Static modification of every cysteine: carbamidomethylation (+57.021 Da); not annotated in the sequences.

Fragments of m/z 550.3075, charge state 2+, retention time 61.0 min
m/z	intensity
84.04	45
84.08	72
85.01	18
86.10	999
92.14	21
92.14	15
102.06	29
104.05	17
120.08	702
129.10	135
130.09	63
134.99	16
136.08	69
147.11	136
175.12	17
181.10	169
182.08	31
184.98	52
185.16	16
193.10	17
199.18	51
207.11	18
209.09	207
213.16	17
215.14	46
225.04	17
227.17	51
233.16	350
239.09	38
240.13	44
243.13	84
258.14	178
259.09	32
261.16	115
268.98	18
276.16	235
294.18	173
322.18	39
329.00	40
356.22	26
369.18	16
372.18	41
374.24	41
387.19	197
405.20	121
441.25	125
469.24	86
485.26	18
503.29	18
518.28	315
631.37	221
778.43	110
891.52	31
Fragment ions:
147.11,y1 +K
276.16,y2 +E
405.20,y3 +E
518.28,y4 +L
631.37,y5 +I
778.43,y6 +F
891.52,y7 +L
209.09,b2 +[Gln->pyro-Glu]-QP
322.18,b3 +L
469.24,b4 +F
129.10,y1-H2O
130.09,y1-NH3
258.14,y2-H2O
387.19,y3-H2O
84.04,a1
181.10,a2
294.18,a3
441.25,a4
199.18,internal-IL-CO
215.14,internal-LE-CO
227.17,internal-IL
233.16,internal-LF-CO
243.13,internal-LE
259.09,internal-EE
261.16,internal-LF
356.22,internal-ILE
372.18,internal-LEE
374.24,internal-LFI
485.26,internal-ILEE
503.29,internal-FILE
84.08,Imm-K-NH3
86.10,Imm-L/I
102.06,Imm-E
120.08,Imm-F
ID: [Gln->pyro-Glu]-QPLFILEEK
ID confidence: firm, 99%
PTMs: cyclisation to pyroglutamate on the N-terminus | Chemical formula: C53H82N10O15 | Precursor error: +3.9 ppm | Explained intensity: 91% | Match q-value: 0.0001 | Protein: Aminopeptidase (RIL182_03091, C7GEY3) | Location: 155-163 | Taxon: Roseburia intestinalis | Neutral mass: 1098.600 Da | Order taken from the database: Q1-P2

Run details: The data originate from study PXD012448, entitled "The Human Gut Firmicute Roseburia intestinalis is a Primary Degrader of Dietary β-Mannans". The sample comes from Roseburia intestinalis L1-82. Cleaved with trypsin. MS2 spectra: HCD, acquired on Q Exactive.